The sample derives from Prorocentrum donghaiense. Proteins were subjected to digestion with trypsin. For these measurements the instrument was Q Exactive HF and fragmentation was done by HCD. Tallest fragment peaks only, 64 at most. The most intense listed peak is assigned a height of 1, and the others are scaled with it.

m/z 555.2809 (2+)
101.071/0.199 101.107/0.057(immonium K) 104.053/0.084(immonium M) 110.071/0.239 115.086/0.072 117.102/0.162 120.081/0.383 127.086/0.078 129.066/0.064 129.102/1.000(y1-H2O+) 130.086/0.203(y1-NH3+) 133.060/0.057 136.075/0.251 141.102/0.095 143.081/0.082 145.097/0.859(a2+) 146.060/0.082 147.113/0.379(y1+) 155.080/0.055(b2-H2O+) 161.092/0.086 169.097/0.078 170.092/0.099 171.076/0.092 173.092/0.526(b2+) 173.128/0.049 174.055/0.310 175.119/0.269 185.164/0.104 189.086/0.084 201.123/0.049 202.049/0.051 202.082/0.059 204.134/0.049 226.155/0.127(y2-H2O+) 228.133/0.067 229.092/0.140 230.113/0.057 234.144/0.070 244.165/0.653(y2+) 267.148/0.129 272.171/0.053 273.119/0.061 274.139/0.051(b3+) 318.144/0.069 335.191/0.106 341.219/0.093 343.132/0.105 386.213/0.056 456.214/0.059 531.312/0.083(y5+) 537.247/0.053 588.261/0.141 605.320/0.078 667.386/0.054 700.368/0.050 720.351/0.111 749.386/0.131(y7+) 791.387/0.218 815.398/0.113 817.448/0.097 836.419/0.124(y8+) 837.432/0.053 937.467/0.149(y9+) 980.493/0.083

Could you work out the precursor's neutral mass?
By the relation M = (m/z − 1.00728) × 2, M is 1108.547 Da.

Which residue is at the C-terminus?
Lysine, K.

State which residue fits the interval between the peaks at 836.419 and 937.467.
That is a gap of 101.048, so it matches threonine (T) (residue mass 101.048).

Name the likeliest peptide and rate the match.
TATSSMTSVPK
P(correct): 99%
Alternatives: none found